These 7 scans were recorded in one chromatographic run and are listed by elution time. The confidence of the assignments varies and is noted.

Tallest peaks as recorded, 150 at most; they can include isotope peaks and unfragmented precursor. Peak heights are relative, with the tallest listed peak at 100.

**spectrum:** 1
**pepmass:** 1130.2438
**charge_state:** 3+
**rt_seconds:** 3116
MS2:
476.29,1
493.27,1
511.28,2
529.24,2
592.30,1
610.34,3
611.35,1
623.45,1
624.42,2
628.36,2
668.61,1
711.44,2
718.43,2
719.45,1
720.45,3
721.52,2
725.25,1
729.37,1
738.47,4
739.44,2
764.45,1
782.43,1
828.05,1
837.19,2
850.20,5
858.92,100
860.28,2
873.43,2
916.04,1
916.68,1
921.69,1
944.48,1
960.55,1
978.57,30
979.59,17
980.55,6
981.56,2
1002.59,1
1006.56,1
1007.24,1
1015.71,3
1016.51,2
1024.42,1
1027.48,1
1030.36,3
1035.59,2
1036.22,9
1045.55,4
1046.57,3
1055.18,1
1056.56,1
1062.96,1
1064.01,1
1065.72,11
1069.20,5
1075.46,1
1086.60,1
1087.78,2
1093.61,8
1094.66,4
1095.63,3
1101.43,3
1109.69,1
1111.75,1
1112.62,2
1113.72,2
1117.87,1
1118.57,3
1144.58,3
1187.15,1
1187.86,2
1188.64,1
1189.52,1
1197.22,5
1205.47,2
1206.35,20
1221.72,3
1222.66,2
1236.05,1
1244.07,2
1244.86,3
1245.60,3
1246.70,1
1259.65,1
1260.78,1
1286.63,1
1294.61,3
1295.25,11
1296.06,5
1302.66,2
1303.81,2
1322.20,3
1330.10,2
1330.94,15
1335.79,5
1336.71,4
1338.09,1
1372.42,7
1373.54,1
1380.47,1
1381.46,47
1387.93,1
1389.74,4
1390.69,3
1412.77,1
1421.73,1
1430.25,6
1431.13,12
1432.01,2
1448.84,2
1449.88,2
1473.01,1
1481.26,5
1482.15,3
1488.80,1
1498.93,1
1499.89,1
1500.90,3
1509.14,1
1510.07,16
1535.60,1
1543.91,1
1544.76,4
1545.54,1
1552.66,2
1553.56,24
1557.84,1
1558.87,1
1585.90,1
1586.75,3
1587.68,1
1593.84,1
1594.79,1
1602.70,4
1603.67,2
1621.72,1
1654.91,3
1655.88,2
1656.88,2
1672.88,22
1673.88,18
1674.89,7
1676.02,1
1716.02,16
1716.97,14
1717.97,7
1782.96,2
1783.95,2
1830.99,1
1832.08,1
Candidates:
  SPVSGTVTATNEDVAKDPGLIN(deam)KDPYGSGWIAK (0.80)
Neutral mass: 3387.710 Da
Fragment assignments: 610.34 = b(7)-H2O; 611.35 = b(7)-H2O isotope; 858.92 = y(16)(2+); 978.57 = y(9); 979.59 = y(9) isotope; 1015.71 = b(11); 1036.22 = y(30)(3+); 1065.72 = y(20)(2+); 1093.61 = y(10); 1094.66 = y(10) isotope; 1144.58 = b(12); 1206.35 = b(24)(2+); 1221.72 = y(11); 1222.66 = y(11) isotope; 1244.86 = y(23)(2+); 1295.25 = y(24)(2+); 1330.94 = y(25)(2+); 1381.46 = y(26)(2+); 1431.13 = y(27)(2+); 1481.26 = y(28)(2+); 1510.07 = y(29)(2+); 1553.56 = y(30)(2+); 1654.91 = b(17)-H2O; 1672.88 = b(17); 1673.88 = b(17) isotope

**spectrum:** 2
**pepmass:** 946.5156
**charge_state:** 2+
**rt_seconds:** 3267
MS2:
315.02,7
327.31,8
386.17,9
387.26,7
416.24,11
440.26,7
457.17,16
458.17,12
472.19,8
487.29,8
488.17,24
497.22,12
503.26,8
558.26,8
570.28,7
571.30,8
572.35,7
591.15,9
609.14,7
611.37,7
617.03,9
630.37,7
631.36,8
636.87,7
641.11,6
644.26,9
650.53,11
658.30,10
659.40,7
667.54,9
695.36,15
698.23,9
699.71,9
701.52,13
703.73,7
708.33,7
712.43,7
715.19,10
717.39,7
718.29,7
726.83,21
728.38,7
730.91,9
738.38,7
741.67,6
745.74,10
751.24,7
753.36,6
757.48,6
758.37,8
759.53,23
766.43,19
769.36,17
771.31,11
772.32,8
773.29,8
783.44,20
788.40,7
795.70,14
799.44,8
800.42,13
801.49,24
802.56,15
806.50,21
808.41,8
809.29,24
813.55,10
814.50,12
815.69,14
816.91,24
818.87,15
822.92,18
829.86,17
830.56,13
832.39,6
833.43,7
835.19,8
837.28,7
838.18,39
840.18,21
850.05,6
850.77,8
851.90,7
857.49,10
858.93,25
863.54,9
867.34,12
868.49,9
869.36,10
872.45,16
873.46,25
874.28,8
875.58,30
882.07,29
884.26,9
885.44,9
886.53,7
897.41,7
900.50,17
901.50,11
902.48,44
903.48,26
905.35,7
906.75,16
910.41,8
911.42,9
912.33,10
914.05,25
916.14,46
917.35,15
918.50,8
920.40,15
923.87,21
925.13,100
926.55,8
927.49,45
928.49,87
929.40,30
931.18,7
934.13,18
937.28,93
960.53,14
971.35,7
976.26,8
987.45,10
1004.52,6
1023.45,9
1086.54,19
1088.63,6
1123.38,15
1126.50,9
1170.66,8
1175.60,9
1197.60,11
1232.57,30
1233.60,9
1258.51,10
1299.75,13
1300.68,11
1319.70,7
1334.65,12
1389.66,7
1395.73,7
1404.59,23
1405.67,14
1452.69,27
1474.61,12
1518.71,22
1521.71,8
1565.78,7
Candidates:
  (carb)-VAILGYGSQGHAHALNLK (0.85)
PTMs: carbamylation on the N-terminus | Chemical formula: C84H134N26O24 | Explained intensity: 20% | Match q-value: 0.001 | Protein match: Ketol-acid reductoisomerase (NADP(+)) (ilvC, A0A1E7YUT8) | Neutral mass: 1891.017 Da
Fragment assignments: 327.31 = b(3); 440.26 = b(4); 487.29 = y(4); 497.22 = b(5); 558.26 = y(5); 617.03 = y(12)(2+); 695.36 = y(6); 717.39 = b(7); 726.83 = y(14)(2+); 766.43 = y(7); 783.44 = y(15)(2+); 875.58 = y(17)(2+); 937.28 = p-H2O(2+); 960.53 = y(9); 971.35 = b(10)-H2O; 1088.63 = y(10); 1126.50 = b(11); 1175.60 = y(11); 1197.60 = b(12); 1232.57 = y(12); 1233.60 = y(12) isotope; 1334.65 = b(13); 1395.73 = y(13); 1452.69 = y(14); 1518.71 = b(15); 1565.78 = y(15)

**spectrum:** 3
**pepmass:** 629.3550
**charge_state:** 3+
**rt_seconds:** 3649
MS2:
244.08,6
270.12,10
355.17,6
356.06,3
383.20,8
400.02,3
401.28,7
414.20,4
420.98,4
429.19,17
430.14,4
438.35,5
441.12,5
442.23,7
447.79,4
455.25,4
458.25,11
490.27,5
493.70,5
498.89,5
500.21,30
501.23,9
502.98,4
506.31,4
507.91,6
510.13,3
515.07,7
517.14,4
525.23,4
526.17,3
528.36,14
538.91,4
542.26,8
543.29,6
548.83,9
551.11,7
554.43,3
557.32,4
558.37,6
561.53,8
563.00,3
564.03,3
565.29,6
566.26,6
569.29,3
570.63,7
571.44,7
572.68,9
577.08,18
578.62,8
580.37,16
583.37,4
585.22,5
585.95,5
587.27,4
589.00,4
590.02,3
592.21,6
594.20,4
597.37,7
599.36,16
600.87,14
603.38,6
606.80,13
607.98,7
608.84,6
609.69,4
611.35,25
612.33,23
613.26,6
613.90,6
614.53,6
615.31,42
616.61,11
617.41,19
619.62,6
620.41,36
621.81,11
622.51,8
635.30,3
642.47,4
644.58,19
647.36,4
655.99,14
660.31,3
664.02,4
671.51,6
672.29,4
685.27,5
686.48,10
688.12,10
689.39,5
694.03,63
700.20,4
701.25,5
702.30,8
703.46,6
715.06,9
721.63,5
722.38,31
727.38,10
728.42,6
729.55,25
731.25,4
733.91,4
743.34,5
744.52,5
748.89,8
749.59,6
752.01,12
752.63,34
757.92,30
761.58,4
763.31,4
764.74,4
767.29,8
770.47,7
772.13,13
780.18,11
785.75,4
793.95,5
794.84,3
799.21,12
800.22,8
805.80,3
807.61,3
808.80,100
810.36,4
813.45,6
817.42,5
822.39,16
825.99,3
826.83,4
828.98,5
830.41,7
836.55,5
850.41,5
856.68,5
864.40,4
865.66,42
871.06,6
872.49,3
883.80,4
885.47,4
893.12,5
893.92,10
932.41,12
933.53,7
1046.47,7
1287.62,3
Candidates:
  (carb)-ILIENHPSVLQVAGQPK (0.90)
PTMs: carbamylation on the N-terminus | Chemical formula: C84H140N24O25 | Explained intensity: 36% | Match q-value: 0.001 | Neutral mass: 1885.043 Da
Fragment assignments: 244.08 = y(2); 270.12 = b(2); 383.20 = b(3); 429.19 = y(4); 430.14 = y(4) isotope; 500.21 = y(5); 501.23 = y(5) isotope; 580.37 = b(10)(2+); 599.36 = y(6); 621.81 = y(12)-H2O(2+); 644.58 = b(11)(2+); 688.12 = y(13)(2+); 694.03 = b(12)(2+); 727.38 = y(7); 728.42 = y(7) isotope; 729.55 = b(13)(2+); 752.63 = y(14)(2+); 757.92 = b(14)(2+); 763.31 = b(6); 808.80 = y(15)(2+); 822.39 = b(15)(2+); 865.66 = y(16)(2+); 1046.47 = b(9); 1287.62 = b(11)

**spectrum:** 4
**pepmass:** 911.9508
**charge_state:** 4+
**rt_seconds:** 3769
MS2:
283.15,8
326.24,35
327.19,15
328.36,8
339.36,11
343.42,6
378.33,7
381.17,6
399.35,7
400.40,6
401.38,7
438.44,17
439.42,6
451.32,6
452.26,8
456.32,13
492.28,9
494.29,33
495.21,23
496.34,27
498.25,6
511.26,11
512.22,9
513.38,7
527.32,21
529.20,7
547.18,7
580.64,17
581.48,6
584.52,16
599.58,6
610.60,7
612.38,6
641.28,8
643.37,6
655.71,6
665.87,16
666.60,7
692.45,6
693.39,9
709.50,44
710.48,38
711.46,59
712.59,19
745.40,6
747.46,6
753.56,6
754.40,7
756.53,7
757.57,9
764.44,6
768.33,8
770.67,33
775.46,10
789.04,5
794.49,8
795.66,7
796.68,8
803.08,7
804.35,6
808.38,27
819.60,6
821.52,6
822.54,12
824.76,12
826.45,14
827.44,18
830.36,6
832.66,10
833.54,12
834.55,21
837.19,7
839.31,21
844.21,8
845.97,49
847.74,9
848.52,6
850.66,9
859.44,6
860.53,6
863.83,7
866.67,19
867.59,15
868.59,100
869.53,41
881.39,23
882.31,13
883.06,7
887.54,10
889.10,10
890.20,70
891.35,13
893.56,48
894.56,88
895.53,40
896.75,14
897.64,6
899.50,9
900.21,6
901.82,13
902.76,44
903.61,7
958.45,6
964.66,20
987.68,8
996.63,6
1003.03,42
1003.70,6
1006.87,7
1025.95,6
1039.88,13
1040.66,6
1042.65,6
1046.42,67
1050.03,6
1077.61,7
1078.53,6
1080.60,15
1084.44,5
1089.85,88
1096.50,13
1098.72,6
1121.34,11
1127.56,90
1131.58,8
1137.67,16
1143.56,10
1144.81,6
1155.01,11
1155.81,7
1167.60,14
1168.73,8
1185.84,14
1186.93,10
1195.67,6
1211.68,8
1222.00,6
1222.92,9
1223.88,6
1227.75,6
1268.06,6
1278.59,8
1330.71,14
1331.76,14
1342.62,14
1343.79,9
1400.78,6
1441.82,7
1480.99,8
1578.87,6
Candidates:
  TYLMEDGN(deam)GQILPTHSISAGLDYPGVGPEHAYLK (0.50)
  TYLMEDGNGQILPTHSISAGLDYPGVGPEHAYLK picked at isotope +1 (0.15)
  TYLMEDGNGQ(deam)ILPTHSISAGLDYPGVGPEHAYLK (0.05)
Neutral mass: 3643.774 Da
Fragment assignments (top candidate): 378.33 = b(3); 494.29 = y(4); 584.52 = y(11)(2+); 665.87 = y(12)(2+); 770.67 = y(22)(3+); 808.38 = y(23)(3+) or y(15)(2+); 845.97 = y(24)(3+); 887.54 = y(17)(2+); 987.68 = y(19)(2+); 1046.42 = y(30)(3+); 1089.85 = y(31)(3+); 1127.56 = y(32)(3+); 1155.01 = y(22)(2+); 1167.60 = y(11); 1168.73 = y(11) isotope; 1211.68 = y(23)(2+); 1330.71 = y(12); 1331.76 = y(12) isotope

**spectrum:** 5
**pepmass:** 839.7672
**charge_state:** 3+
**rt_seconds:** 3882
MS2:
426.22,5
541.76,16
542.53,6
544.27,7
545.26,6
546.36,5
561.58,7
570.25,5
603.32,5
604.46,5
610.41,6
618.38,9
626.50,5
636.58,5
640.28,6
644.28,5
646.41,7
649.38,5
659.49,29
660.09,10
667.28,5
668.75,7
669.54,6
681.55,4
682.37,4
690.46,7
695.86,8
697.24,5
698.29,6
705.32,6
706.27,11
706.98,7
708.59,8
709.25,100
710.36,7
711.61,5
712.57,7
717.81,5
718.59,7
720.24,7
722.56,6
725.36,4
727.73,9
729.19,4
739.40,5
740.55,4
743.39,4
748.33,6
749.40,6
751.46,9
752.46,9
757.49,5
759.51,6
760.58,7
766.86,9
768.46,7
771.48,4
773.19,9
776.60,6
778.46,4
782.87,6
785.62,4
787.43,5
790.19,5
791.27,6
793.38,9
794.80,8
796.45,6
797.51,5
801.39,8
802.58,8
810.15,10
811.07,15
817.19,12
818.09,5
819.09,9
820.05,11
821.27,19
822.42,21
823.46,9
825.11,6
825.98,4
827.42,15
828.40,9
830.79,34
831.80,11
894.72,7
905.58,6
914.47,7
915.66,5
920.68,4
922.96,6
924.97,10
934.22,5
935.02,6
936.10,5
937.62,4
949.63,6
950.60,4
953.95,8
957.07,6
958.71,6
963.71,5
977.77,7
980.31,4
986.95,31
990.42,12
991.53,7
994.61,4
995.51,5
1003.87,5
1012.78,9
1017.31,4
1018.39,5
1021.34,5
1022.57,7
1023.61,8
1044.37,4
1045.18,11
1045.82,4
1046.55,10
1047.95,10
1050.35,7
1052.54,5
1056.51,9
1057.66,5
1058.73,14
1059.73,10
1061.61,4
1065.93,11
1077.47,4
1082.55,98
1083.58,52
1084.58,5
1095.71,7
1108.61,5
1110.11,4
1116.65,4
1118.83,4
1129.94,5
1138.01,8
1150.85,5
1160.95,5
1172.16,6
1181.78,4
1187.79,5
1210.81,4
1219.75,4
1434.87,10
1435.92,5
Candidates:
  AVAALGGEPQGAVITVPAYFDDAQR picked at isotope +1 (0.50)
  AVAALGGEPQ(deam)GAVITVPAYFDDAQR (0.20)
Neutral mass: 2516.280 Da (M+1 peak)
Fragment assignments (top candidate): 426.22 = b(5); 541.76 = y(9)(2+); 659.49 = b(15)-H2O(2+); 709.25 = b(16)-H2O(2+); 751.46 = y(6); 766.86 = b(17)(2+); 914.47 = y(7); 915.66 = y(7) isotope; 924.97 = y(17)(2+); 1022.57 = b(12); 1082.55 = y(9); 1083.58 = y(9) isotope; 1138.01 = y(22)(2+); 1434.87 = b(16); 1435.92 = b(16) isotope

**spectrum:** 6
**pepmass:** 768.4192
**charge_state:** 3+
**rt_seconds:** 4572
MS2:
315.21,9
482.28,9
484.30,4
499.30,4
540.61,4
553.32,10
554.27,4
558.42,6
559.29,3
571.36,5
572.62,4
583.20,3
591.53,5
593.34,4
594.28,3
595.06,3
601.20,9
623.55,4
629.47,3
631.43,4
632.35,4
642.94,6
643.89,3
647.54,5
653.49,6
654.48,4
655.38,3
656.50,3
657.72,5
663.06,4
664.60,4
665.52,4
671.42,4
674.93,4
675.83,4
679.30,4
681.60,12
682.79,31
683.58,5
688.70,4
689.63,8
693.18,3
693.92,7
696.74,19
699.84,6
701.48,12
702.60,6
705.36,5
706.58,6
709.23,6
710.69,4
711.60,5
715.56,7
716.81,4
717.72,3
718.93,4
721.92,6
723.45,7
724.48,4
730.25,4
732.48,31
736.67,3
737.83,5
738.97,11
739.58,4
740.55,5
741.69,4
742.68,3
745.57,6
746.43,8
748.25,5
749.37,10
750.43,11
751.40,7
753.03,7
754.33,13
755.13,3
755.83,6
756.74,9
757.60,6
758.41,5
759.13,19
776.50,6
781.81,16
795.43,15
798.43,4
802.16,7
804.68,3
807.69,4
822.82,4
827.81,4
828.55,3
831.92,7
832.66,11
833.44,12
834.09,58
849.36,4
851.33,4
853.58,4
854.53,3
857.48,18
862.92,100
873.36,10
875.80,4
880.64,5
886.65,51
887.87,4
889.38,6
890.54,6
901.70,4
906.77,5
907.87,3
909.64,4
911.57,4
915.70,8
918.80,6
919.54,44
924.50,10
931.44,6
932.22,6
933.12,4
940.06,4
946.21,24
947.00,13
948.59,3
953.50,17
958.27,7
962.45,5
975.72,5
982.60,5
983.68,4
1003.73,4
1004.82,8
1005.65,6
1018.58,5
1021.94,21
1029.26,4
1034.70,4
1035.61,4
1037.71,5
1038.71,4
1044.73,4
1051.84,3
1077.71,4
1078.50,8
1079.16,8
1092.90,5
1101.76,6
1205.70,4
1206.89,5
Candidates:
  FLPGFHVLPIYGGQ(deam)SMGLQLK (0.80)
  FLPGFHVLPIYGGQSMGLQLK picked at isotope +1 (0.10)
Protein match: ATP-dependent RNA helicase DeaD (deaD, A0A1E7YSS2) | Neutral mass: 2302.236 Da
Fragment assignments (top candidate): 558.42 = y(5); 689.63 = y(6); 696.74 = y(13)(2+); 776.50 = y(7); 798.43 = b(7); 873.36 = b(16)(2+); 911.57 = b(8); 962.45 = y(9); 1021.94 = y(19)(2+)

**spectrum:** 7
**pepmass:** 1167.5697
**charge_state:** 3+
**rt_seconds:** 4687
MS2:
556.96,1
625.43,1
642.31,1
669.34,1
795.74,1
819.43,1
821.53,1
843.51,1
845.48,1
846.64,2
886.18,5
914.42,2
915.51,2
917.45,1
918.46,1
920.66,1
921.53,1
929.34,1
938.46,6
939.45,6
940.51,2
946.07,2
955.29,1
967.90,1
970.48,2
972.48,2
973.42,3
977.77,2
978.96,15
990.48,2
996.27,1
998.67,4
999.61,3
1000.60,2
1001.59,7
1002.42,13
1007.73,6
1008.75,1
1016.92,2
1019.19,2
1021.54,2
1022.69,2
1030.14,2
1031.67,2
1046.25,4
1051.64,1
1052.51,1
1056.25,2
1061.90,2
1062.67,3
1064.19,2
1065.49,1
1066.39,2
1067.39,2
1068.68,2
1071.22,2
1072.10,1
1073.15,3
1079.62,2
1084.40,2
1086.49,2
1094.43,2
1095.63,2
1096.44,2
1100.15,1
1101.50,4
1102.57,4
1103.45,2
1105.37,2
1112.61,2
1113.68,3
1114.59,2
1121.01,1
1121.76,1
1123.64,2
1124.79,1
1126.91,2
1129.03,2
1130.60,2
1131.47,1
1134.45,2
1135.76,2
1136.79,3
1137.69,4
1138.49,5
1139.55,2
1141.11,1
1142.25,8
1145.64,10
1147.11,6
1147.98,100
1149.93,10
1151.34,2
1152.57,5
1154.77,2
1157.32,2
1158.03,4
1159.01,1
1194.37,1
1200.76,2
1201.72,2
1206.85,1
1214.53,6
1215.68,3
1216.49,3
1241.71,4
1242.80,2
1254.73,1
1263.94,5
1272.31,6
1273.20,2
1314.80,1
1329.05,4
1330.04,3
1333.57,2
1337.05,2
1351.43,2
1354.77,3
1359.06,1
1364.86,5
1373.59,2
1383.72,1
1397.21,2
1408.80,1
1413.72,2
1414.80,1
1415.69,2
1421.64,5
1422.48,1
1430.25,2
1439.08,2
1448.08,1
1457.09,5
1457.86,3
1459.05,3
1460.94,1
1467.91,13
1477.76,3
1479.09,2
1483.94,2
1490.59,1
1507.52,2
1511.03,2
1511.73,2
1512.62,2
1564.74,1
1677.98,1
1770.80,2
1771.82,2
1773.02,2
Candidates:
  AEATDVANAILDGTDAVM(ox)LSEESAMGEHPVLAVR picked at isotope +2 (0.35)
  AEATDVANAILDGTDAVMLSEESAM(ox)GEHPVLAVR picked at isotope +2 (0.30)
Neutral mass: 3499.687 Da (M+2 peak)
Fragment assignments (top candidate): 938.46 = b(10)-H2O; 978.96 = b(20)-H2O(2+); 1149.93 = y(22)-NH3(2+); 1158.03 = y(22)(2+); 1241.71 = b(13); 1242.80 = b(13) isotope; 1272.31 = y(24)(2+); 1354.77 = b(27)(2+)

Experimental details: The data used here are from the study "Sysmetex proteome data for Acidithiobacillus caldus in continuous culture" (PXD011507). Material from Acidithiobacillus caldus was analysed. Reference proteome of the acidophilic sulfur-oxidising bacterium Acidithiobacillus caldus grown axenically in continuous culture, part of a biomining project studying planktonic and biofilm cells of single and mixed acidophile cultures on chalcopyrite. Conditions of this sample: strain: DSM 8584; genome: GCF_000175575.2; setting: axenic continuous culture, 38 °C; medium: Mackintosh basal salt medium with 5 mM potassium tetrathionate, pH 2.0. The proteins were cleaved with trypsin. The instrument was LTQ Orbitrap Elite, and the fragmentation method was CID. MS2 resolution: low (0.5 m/z tolerance).